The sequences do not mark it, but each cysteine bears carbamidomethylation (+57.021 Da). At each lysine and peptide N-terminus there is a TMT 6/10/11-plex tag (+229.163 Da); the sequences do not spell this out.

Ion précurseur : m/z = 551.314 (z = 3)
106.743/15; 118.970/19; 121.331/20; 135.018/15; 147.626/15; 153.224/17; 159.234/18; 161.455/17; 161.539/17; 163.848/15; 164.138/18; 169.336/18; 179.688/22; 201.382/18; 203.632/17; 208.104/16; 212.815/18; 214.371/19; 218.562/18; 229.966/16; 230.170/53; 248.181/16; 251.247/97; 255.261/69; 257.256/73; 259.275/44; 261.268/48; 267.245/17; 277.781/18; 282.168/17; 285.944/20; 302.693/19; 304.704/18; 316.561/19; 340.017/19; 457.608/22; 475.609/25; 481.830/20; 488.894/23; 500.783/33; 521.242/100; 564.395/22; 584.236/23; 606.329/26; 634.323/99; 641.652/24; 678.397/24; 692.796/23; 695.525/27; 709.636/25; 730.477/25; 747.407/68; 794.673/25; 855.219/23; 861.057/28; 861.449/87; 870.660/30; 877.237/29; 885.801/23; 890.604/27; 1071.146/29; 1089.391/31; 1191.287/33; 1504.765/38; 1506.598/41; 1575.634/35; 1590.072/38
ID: MCLLNIASSGK - 95%
Mods: only the fixed ones
Chemical formula: C65[13C]8H128N16[15N]2O20S2
Calculated monoisotopic mass: 1650.9203 Da
Taxon: Mytilus galloprovincialis
Measured neutral mass: 1650.920 Da
Annotated peaks:
whole tag 230.170
b_2 521.242
a_3 606.329
b_3 634.323
y_5 678.397
b_4 747.407
b_5 861.449

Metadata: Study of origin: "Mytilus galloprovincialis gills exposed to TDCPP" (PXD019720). Sample species: Mytilus galloprovincialis. Sample conditions: run type: fraction series; material: gills; mixed conditions: control, solvent control (acetone) and TDCPP 10 µg/L at 7 and 28 days; extract: high pH reversed-phase peptide fraction; fraction: fraction 8. Cleavage enzyme: trypsin. Instrument = LTQ Orbitrap Elite.